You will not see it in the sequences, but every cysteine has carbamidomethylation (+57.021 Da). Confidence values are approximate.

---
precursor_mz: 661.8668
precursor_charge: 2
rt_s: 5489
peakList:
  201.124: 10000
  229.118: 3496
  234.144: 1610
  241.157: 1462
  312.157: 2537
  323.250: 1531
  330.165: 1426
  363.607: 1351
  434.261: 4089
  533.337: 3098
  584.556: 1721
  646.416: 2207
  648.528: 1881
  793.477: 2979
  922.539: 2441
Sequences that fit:
1. DITAEFLVK(lac)SK, probability 0.90
Precursor error: +4.6 ppm | Intensity explained: 81% | Protein: Lysine-specific histone demethylase 1A (KDM1A, O60341) | Protein's organism: Homo sapiens | Observed mass: 1321.719 Da | Order taken from the database: D1-I2, S10-K11
Fragment annotation: 201.12 is a2, 229.12 is b2, 234.14 is y2, 312.16 is b3-H2O, 330.17 is b3, 434.26 is y3, 533.34 is y4, 646.42 is y5, 793.48 is y6, 922.54 is y7

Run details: The sample is from Homo sapiens. The study asks whether the sirtuins SIRT1 and SIRT3 remove lysine lactylation (Kla) and which proteins they target. Proteins from wild-type, SIRT1 knockout and SIRT3 knockout HepG2 cells were digested, and lactylated or acetylated peptides were enriched with pan-specific antibodies and quantified. The sample: strain: HepG2; material: cells; health: hepatoblastoma; genotype: SIRT1 knockout; extract: lysine lactylation peptide enrichment (pan anti-Kla). Protease for the digest: trypsin. MS instrument: Q Exactive HF | fragmentation: HCD.